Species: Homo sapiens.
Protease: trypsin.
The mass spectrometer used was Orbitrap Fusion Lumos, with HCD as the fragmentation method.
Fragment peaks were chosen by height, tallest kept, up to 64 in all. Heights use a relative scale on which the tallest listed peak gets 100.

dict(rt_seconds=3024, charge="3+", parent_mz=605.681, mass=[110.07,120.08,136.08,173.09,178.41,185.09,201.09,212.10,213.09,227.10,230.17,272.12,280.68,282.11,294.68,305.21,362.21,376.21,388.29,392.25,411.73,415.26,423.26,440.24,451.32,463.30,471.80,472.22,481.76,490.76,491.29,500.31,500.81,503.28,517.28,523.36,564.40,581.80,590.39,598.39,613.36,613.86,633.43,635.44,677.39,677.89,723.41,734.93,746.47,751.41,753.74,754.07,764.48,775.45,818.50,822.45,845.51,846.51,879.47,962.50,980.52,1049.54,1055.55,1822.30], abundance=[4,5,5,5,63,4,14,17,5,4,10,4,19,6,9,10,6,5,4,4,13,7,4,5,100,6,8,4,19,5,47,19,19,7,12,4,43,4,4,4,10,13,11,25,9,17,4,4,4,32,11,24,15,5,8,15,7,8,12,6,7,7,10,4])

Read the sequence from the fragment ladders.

The 3+ precursor ion, m/z 605.681, has neutral mass 1814.021 Da.

y ladder as read from the C-terminus, with water plus a proton (19.018) as the base:
y1 451.32: +432.30 = K(+304.21)
y2 564.40: +113.08 = L/I
y3 635.44: +71.04 = A
y4 764.48: +129.04 = E
Whole peptide (MH+) minus the last y ion: 1050.55 = a gap that this step does not resolve

b series | from N-terminus | start H+ (1.007):
b1 491.29: +490.28 = W with the terminal +304.21
b3 751.41: +260.12 = a mass that would fit L/I + M(+15.99), or P + Y
b4 822.45: +71.04 = A
b5 879.47: +57.02 = G
b6 980.52: +101.05 = T

The complement of y 764.48 lies 71.04 from b 980.52: A

These singly charged ions give only part of the sequence: (tmtpro)-W[260.12]AGTAEALK(tmtpro). I and L are not distinguished.

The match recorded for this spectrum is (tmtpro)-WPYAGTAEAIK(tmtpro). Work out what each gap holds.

260.12 Da is PY, whose residues add up to 260.116.
Peptide mass: 1814.022 Da (calculated).

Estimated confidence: firm, 99%
Annotated peaks: 451.32 y1; 564.40 y2; 635.44 y3; 764.48 y4; 491.29 b1; 751.41 b3; 822.45 b4; 879.47 b5; 980.52 b6; 746.47 y4-H2O; 818.50 y5-NH3; 962.50 b6-H2O; 463.30 a1; 723.41 a3; 173.09 int TA; 201.09 int AE; 272.12 int AEA; 136.08 Y immonium; 305.21 intact tag